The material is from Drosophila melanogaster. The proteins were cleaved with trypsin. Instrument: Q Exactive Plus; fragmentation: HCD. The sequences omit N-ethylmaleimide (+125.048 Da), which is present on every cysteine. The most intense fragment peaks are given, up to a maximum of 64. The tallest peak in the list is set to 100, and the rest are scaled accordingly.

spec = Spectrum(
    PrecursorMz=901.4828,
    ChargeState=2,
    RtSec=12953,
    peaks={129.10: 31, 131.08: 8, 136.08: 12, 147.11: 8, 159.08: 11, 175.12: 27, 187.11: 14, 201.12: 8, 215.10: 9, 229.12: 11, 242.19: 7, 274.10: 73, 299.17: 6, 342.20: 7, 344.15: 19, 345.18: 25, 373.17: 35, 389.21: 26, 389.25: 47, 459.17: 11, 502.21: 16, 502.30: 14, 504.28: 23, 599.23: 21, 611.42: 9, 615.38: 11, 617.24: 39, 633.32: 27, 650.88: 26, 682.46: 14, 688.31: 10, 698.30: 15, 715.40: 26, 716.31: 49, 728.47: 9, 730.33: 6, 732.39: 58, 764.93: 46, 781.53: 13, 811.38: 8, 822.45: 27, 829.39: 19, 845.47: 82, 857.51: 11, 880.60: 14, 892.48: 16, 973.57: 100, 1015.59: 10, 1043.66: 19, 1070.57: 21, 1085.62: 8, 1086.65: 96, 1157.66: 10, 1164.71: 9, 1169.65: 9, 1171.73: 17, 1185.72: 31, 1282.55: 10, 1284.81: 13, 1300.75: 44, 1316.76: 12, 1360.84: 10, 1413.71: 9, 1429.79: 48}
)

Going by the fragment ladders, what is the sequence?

The precursor m/z of 901.4828 at charge 2+ translates to a neutral mass of 1800.951 Da.

The y ladder begins at 19.018 (water plus a proton) and is read from the C-terminus:
y1 175.12: +156.10 = R
y3 389.25: +214.13 = possibly L/I + T
y4 504.28: +115.03 = D
y5 633.32: +129.04 = E
y6 732.39: +99.07 = V
y7 845.47: +113.08 = L/I
y8 973.57: +128.10 = K
y9 1086.65: +113.08 = L/I
y10 1185.72: +99.07 = V
y11 1300.75: +115.03 = D
y12 1429.79: +129.04 = E
Difference between MH+ and the last y ion: 372.17 = a mass that would fit W + W

The b ions, taken from the N-terminus, build up from a proton (1.007):
b2 159.08: +158.07 = possibly A + S, or G + T
b3 274.10: +115.02 = D
b4 373.17: +99.07 = V
b5 502.21: +129.04 = E
b6 617.24: +115.03 = D
b7 716.31: +99.07 = V
b8 829.39: +113.08 = L/I
b10 1070.57: +241.18 = possibly K + L/I
b11 1169.65: +99.08 = V
b13 1413.71: +244.06 = possibly D + E
The last b ion falls 370.24 short of MH+ minus water, which corresponds to an unread stretch

These steps get as far as (158.07 Da)DVEDVLKLVED(214.13 Da)R, leaving the gaps open. L = Leu or Ile.

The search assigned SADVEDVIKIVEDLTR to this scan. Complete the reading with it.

SA accounts for the 158.07 gap (calc. 158.069).
LT accounts for the 214.13 gap (calc. 214.132).
Peptide mass: 1800.947 Da (calculated).

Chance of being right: 99%
Annotated peaks:
m/z 131.08: a2
m/z 159.08: b2
m/z 175.12: y1
m/z 187.11: internal DV-CO
m/z 201.12: internal VE-CO
m/z 215.10: internal DV
m/z 229.12: internal VE
m/z 242.19: internal IK
m/z 274.10: b3
m/z 342.20: internal IVE
m/z 344.15: internal DVE
m/z 345.18: a4
m/z 373.17: b4
m/z 389.25: y3
m/z 459.17: internal DVED
m/z 502.21: b5
m/z 504.28: y4
m/z 599.23: b6-H2O
m/z 617.24: b6
m/z 633.32: y5
m/z 650.88: y11++
m/z 688.31: a7
m/z 698.30: b7-H2O
m/z 715.40: y12++
m/z 716.31: b7
m/z 732.39: y6
m/z 764.93: y13++
m/z 811.38: b8-H2O
m/z 822.45: y14++
m/z 829.39: b8
m/z 845.47: y7
m/z 892.48: p-H2O++
m/z 973.57: y8
m/z 1070.57: b10
m/z 1086.65: y9
m/z 1169.65: b11
m/z 1185.72: y10
m/z 1300.75: y11
m/z 1413.71: b13
m/z 1429.79: y12